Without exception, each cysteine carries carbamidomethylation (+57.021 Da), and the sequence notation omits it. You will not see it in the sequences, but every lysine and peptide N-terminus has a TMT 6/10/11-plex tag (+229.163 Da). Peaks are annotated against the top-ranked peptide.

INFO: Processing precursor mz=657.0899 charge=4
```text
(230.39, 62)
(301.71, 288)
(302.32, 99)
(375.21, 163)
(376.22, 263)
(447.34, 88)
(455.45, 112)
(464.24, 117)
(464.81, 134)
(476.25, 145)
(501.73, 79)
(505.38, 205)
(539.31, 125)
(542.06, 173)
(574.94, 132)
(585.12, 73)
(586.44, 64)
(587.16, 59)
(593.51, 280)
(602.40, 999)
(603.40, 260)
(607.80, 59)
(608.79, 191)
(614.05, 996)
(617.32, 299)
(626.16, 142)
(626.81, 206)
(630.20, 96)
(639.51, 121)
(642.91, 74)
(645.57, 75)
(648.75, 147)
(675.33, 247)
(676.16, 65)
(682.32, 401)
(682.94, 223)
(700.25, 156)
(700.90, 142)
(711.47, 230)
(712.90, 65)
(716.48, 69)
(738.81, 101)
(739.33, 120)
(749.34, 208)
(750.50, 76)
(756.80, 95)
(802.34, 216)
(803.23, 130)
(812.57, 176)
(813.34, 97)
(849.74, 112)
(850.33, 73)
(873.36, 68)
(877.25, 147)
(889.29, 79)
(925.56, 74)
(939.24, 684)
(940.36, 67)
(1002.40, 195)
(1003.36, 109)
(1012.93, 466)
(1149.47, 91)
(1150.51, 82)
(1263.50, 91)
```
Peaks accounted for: no ion series assigned
Ranking: unknown
Observed mass: 2624.330 Da

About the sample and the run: Sample: Paulinella chromatophora. Spatial proteomics (LOPIT-DC) of the amoeba Paulinella chromatophora to map protein localisation, including the recently acquired photosynthetic chromatophore organelle. Four independent cultures were lysed and fractionated by differential ultracentrifugation into 10 fractions plus whole cell lysate, which were TMT-labelled and pooled per replicate. Recorded for this sample: material: cells; channels: 10 differential centrifugation fractions plus whole cell lysate. Proteins were cut into peptides with trypsin. Instrument: Orbitrap Fusion Lumos; fragmentation: CID. Fragment m/z values are accurate only to about 0.5.